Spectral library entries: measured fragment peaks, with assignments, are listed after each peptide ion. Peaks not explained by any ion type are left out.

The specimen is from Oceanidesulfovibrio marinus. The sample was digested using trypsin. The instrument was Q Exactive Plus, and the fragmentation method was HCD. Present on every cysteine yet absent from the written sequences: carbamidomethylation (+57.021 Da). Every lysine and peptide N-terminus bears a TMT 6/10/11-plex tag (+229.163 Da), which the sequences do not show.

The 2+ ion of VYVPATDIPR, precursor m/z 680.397
112.087 / 407 = immonium R-NH3
136.076 / 864 = immonium Y
158.092 / 496 = y1-NH3
173.092 / 562 = internal-AT
175.119 / 2843 = y1
230.170 / 9614 = intact tag
255.145 / 2937 = y2-NH3
272.171 / 2521 = y2
301.243 / 2371 = a1
329.238 / 4228 = b1
368.229 / 287 = y3-NH3
385.173 / 802 = internal-PATD
385.255 / 10000 = y3
492.301 / 3641 = b2
563.374 / 783 = a3
591.369 / 5541 = b3
671.384 / 1233 = p-H2O++
672.366 / 356 = y6
769.420 / 2797 = y7
868.489 / 791 = y8
975.534 / 4167 = b7
1031.551 / 2614 = y9
1088.620 / 669 = b8
Assignment confidence: 99%

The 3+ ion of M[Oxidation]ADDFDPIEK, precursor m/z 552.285
102.055 / 689 = immonium E
120.081 / 3315 = immonium F
183.149 / 3040 = internal-PI-CO
185.092 / 551 = internal-DP-CO
211.144 / 1116 = internal-PI
213.087 / 279 = internal-DP
230.170 / 2605 = intact tag
235.107 / 418 = internal-DF-CO
263.103 / 650 = internal-DF
358.231 / 2444 = y4++
376.275 / 5454 = y1
377.204 / 458 = b1
448.242 / 407 = b2
487.306 / 792 = y2-H2O
499.270 / 479 = b3-CH4SO
505.317 / 10000 = y2
563.270 / 499 = b3
614.298 / 1041 = b4-CH4SO
618.402 / 1929 = y3
678.294 / 1918 = b4
715.454 / 1665 = y4
825.361 / 467 = b5
876.392 / 2581 = b6-CH4SO
940.392 / 2390 = b6
Assignment confidence: 99%

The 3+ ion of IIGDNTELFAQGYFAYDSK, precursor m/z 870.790
101.071 / 465 = immonium Q
102.055 / 848 = immonium E
120.081 / 10000 = immonium F
136.076 / 2284 = immonium Y
186.087 / 1042 = internal-QG
191.118 / 741 = internal-FA-CO
200.103 / 1018 = internal-AQ
219.113 / 1591 = internal-FA
230.170 / 1998 = intact tag
233.164 / 407 = internal-LF-CO
257.124 / 1394 = internal-AQG
261.159 / 561 = internal-LF
283.143 / 498 = internal-YF-CO
311.139 / 384 = internal-YF
343.254 / 778 = b1
347.171 / 992 = internal-FAQ
349.150 / 820 = internal-QGY
368.160 / 681 = internal-GYF
376.275 / 2925 = y1
404.192 / 477 = internal-FAQG
456.338 / 795 = b2
463.307 / 6909 = y2
578.334 / 4658 = y3
628.387 / 1340 = b4
741.398 / 5903 = y4
812.434 / 5142 = y5
825.467 / 476 = b6-H2O
843.476 / 904 = b6
959.504 / 4128 = y6
972.520 / 6172 = b7
1085.604 / 5591 = b8
1122.567 / 1122 = y7
1179.589 / 2622 = y8
1232.672 / 2238 = b9
1290.627 / 428 = y9-NH3
1303.709 / 1466 = b10
1307.648 / 602 = y9
1378.685 / 436 = y10
Assignment confidence: 99%

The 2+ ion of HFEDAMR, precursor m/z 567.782
104.053 / 1095 = immonium M
110.072 / 1399 = immonium H
112.087 / 962 = immonium R-NH3
158.092 / 1878 = y1-NH3
175.119 / 10000 = y1
230.170 / 6327 = intact tag
289.133 / 1407 = y2-NH3
339.234 / 911 = a1
367.228 / 2911 = b1
377.196 / 9143 = y3
379.686 / 2668 = b4++
415.205 / 2267 = b5++
492.223 / 1531 = y4
514.297 / 793 = b2
558.777 / 777 = p-H2O++
643.339 / 1202 = b3
758.367 / 6069 = b4
768.333 / 2324 = y6
829.403 / 2398 = b5
960.445 / 824 = b6
Assignment confidence: 99%

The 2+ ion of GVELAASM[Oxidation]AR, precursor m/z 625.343
158.092 / 154 = y1-NH3
175.119 / 589 = y1
229.129 / 170 = y2-NH3
230.170 / 566 = intact tag
246.156 / 142 = y2
287.191 / 156 = b1
358.264 / 148 = a2
386.260 / 175 = b2
515.303 / 254 = b3
593.344 / 10000 = p-CH4SO++
616.337 / 152 = p-H2O++
628.387 / 148 = b4
699.423 / 197 = b5
770.461 / 242 = b6
857.494 / 140 = b7
Assignment confidence: 99%